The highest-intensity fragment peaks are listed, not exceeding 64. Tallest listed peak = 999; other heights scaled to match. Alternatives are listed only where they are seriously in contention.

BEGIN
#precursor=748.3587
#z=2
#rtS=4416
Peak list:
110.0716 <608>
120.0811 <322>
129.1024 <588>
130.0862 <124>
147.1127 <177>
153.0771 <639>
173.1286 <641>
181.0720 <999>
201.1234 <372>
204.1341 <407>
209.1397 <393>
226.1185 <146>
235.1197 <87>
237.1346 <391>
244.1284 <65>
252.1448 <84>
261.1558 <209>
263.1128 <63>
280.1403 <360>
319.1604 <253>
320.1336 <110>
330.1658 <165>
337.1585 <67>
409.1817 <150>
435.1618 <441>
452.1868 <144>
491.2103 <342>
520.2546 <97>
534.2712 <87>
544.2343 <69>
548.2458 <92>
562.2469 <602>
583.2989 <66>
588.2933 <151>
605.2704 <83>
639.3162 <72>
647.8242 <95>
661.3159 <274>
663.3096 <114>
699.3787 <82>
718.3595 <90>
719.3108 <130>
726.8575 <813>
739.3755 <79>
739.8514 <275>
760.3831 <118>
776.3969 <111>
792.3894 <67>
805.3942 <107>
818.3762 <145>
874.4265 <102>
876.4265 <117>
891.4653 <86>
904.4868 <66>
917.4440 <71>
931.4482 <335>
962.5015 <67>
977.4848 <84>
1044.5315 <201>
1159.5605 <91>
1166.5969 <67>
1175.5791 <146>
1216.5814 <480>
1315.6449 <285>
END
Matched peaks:
147.1127	y(1) +K
204.1341	y(2) +G
319.1604	y(3) +D
491.2103	y(5) +GD
562.2469	y(6) +A
661.3159	y(7) +V
760.3831	y(8) +V
874.4265	y(9) +N
931.4482	y(10) +G
1044.5315	y(11) +L
1159.5605	y(12) +D
1216.5814	y(13) +G
1315.6449	y(14) +V
181.0720	b(1) +[+43.0058]-H
280.1403	b(2) +V
337.1585	b(3) +G
452.1868	b(4) +D
129.1024	y(1)-H2O
130.0862	y(1)-NH3
544.2343	y(6)-H2O
719.3108	b(7)-NH3
818.3762	b(8)-NH3
917.4440	b(9)-NH3
153.0771	a(1)
252.1448	a(2)
739.8514	prec-NH3(2+)
110.0716	imm. H
ID: [+43.0058]-HVGDLGNVVAGDDGK (prob. 0.90)
Formula: C61H98N20O24
Theoretical neutral mass: 1494.7063 Da
Error: -2.3 ppm
Intensity explained: 55%
Bonds covered: 13 of 14
Species: Nematostella vectensis

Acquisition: Sample species: Nematostella vectensis. Digestion protease: trypsin. Fragmentation by HCD; spectra measured on Q Exactive.